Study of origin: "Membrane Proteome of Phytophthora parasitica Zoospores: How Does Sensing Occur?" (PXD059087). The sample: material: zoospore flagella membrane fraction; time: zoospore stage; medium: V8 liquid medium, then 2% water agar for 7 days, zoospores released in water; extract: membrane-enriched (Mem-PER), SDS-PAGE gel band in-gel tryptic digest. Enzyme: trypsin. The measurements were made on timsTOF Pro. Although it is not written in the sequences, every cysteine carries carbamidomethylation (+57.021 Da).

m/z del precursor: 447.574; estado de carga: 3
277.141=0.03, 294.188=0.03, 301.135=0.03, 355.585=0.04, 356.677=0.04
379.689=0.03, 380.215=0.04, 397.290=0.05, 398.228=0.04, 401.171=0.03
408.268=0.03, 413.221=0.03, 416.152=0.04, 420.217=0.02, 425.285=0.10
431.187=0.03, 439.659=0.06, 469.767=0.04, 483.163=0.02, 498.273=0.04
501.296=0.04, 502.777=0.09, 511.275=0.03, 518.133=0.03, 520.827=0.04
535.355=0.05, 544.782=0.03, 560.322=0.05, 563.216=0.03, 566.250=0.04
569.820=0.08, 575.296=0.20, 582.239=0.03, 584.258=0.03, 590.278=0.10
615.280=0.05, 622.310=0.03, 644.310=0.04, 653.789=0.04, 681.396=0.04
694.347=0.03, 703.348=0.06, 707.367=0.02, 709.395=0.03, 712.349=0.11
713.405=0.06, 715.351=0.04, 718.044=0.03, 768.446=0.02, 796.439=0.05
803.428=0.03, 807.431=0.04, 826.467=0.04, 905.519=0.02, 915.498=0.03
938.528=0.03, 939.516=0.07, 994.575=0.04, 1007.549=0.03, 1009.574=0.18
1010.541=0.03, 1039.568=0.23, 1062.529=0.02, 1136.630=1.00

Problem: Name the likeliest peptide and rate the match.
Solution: {"GFPTLLHFSHGK": 0.99}

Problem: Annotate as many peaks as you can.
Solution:
356.677 y6^2
413.221 y7^2
469.767 y8^2
498.273 b5-18
511.275 y9-18^2
575.296 y5
694.347 y6-18
712.349 y6
807.431 y7-18
938.528 y8
1039.568 y9
1136.630 y10

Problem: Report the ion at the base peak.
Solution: m/z 1136.630 = y10; the last 10 residues (PTLLHFSHGK), charge 1+.

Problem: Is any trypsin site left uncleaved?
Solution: Zero missed sites.

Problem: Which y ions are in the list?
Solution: y5, y6, y7, y8, y9 and y10.